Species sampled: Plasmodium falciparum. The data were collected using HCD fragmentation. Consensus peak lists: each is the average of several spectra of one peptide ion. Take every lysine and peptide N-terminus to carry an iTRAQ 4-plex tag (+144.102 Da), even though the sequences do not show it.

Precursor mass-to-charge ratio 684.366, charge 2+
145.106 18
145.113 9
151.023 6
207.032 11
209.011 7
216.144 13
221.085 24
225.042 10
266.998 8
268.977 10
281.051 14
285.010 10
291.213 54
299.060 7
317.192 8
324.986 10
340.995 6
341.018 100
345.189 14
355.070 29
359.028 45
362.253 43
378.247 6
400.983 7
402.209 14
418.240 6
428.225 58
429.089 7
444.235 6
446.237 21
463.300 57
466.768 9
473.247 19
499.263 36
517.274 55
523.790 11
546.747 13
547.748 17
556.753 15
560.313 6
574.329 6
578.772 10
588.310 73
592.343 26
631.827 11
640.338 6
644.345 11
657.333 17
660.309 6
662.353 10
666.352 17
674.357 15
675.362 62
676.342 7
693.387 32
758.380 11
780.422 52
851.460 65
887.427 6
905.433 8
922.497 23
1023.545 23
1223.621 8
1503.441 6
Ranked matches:
1. AETAASTETAK (confidence 99%)
Elemental formula: C51[13C]6H98N14[15N]2O22
Calculated mass: 1366.7184 Da
Cleavages seen: 10 of 10
Residues whose order the peaks leave open: none
Fragment matches:
b5	588.310
y7	851.460
b3-H2O	428.225
y3	463.300
b4	517.274
y1	291.213
y6	780.422
y2	362.253
b4-H2O	499.263
y5	693.387
y4	592.343
y8	922.497
y9	1023.545
b3	446.237
tag ion	145.106
b6-H2O	657.333
b2	345.189
b1	216.144
b7-H2O	758.380
a2	317.192
b8	905.433
a3	418.240
b8-H2O	887.427
y4-H2O	574.329
a5	560.313